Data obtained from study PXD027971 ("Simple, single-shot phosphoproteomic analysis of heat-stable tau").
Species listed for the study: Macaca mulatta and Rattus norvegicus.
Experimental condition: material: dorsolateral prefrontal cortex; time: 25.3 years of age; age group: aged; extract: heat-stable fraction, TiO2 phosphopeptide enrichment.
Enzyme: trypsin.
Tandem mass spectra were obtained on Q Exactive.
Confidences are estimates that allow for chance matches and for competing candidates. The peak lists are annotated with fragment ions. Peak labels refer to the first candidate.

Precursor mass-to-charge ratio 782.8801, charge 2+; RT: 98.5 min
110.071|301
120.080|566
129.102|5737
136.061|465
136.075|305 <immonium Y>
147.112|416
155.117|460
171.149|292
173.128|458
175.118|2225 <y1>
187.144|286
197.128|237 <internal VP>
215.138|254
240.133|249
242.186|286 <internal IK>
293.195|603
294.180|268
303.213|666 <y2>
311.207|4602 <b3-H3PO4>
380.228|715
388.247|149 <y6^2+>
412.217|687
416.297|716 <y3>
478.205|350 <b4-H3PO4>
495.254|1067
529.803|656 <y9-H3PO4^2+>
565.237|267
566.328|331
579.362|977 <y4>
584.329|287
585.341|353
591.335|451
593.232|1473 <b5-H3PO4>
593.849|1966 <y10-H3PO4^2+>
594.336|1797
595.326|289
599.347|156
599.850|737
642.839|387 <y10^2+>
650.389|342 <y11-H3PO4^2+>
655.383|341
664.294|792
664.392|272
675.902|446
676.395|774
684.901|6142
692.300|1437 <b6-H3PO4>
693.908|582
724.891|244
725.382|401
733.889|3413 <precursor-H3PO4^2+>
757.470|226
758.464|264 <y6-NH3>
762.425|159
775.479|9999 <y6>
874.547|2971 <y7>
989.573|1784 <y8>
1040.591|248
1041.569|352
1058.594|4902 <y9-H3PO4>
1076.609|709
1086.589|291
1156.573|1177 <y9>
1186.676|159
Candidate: S[+79.9663]IKS[+79.9663]DVPVYLKR
Confidence: 99%
PTMs: phosphorylation on S1 and phosphorylation on S4 | Elemental formula: C64H111N17O24P2 | Bonds covered: 9 of 11 | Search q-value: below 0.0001 | Protein's organism: Macaca mulatta | Neutral mass: 1563.746 Da